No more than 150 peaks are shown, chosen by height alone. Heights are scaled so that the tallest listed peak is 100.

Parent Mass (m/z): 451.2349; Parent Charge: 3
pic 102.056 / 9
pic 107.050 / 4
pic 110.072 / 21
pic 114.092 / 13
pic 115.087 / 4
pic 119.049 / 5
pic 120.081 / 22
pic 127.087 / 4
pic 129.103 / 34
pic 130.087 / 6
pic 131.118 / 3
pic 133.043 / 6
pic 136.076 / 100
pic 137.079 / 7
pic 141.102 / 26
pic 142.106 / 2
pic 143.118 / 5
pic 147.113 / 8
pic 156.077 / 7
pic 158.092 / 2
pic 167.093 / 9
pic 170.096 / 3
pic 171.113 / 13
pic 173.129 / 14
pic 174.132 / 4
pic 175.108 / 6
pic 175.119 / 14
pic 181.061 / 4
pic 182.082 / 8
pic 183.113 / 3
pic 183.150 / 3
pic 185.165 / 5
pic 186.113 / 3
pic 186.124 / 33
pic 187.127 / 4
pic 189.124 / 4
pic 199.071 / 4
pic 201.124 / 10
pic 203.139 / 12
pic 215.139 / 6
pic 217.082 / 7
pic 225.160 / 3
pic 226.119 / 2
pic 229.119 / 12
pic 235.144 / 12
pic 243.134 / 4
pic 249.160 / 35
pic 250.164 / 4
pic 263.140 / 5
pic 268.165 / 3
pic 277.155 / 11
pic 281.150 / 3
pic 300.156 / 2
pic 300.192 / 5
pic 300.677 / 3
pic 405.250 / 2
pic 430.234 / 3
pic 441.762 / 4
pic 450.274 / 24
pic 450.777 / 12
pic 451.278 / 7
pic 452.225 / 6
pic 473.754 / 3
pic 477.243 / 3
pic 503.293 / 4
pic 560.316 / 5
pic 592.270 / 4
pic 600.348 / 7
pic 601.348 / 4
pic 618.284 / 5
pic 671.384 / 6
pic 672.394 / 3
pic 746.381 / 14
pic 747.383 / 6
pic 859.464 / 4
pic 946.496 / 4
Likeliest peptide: YLESLGEEQRK
Reliability: 0.99
Close rivals: n/a
Modifications: none; Molecular formula: C58H94N16O21; Error: +3.6 ppm; Explained intensity: 37%; Cleavages seen: 6 of 10; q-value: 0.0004; Observed mass: 1350.683 Da; Residues the ladder does not order: Y1-L2, G6-E7, E8-R10
What each peak is:
- 102.056: immonium E
- 129.103: y_1-H2O
- 130.087: y_1-NH3
- 136.076: immonium Y
- 137.079: immonium Y 13C
- 147.113: y_1
- 249.160: a_2
- 250.164: a_2 13C
- 277.155: b_2
- 300.156: internal LGE
- 430.234: y_7(2+)
- 473.754: y_8(2+)
- 560.316: y_4
- 746.381: y_6
- 747.383: y_6 13C
- 859.464: y_7
- 946.496: y_8

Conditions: Material from Equus caballus was analysed. Recorded for this sample: material: synovial fluid; extract: ProteoMiner depleted. Proteolysis was carried out with trypsin. For these measurements the instrument was Q Exactive.